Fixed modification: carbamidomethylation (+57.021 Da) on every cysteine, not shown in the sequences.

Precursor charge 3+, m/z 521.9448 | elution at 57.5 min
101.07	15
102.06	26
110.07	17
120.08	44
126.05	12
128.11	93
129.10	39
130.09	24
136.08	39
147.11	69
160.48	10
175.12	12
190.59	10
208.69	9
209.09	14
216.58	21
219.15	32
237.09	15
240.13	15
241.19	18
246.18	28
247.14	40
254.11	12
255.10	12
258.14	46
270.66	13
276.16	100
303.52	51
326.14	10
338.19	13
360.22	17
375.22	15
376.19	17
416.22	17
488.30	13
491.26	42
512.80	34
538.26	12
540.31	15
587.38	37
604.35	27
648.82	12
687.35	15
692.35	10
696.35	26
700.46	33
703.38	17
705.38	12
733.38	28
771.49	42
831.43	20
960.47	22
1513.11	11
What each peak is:
y1 +K: 147.11
y2 +V: 246.18
y3 +N: 360.22
y4 +M: 491.26
y5 +L: 604.35
y6 +E: 733.38
b4: 540.31
b4++: 270.66
b5 +Y: 703.38
b6 +Q: 831.43
b6++: 416.22
b7 +E: 960.47
y1-H2O: 129.10
y1-NH3: 130.09
y11-NH3++: 696.35
a1: 128.11
a2: 241.19
immonium Q: 101.07
immonium E: 102.06
immonium Y: 136.08
Top hit: (ac)-LLRDYQELMNVK
Est. probability: 80%
Observed mass: 1562.813 Da

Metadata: Source species: Homo sapiens. The enzyme used for digestion was trypsin. Tandem mass spectra were obtained by HCD.